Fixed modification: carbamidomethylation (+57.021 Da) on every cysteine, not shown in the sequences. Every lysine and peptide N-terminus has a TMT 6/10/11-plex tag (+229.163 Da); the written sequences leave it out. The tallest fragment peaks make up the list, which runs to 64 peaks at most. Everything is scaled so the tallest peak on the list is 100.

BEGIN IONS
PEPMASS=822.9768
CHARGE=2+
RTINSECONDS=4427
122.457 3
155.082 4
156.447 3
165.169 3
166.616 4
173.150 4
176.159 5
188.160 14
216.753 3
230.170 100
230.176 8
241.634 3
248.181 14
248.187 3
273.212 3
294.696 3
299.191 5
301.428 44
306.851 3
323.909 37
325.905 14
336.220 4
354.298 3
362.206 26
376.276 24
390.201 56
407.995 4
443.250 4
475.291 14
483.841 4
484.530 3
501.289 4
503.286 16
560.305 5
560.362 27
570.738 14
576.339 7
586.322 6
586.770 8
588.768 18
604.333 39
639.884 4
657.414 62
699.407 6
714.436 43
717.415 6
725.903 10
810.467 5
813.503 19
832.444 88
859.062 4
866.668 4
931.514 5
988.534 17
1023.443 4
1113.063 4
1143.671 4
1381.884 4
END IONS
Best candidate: CLTIDVGPPSK
How sure: 99%
Modified residues: only the fixed ones; Monoisotopic mass: 1643.9322 Da; Bonds covered: 9 of 10; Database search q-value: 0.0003; Protein match: Spliceosome associated factor 3, U4/U6 recycling protein (Sart3, Q9JLI8); Measured neutral mass: 1643.939 Da; Order not shown by the fragments: P9-S10
Peak annotations:
* 230.170 = cleaved tag
* 832.444 = b5
* 657.414 = y4
* 390.201 = b1
* 714.436 = y5
* 604.333 = b3
* 560.362 = y3
* 362.206 = a1
* 376.276 = y1
* 813.503 = y6
* 988.534 = b7
* 503.286 = b2
* 475.291 = a2
* 576.339 = a3
* 717.415 = b4
* 699.407 = b4-18
* 586.322 = b3-18
* 931.514 = b6
* 443.250 = LTID internal
* 155.082 = GP internal

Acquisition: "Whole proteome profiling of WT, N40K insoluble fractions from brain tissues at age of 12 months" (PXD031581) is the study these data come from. The sample was sourced from Mus musculus. Sample details: run type: fraction series; material: hippocampus; time: 12 months of age; extract: RIPA-insoluble fraction (8 M urea, 2% SDS); tmt mix: wild type and N40K transgenic; fraction: 15. Proteolysis was carried out with trypsin. The instrument in this experiment was Q Exactive HF; ions were fragmented by HCD.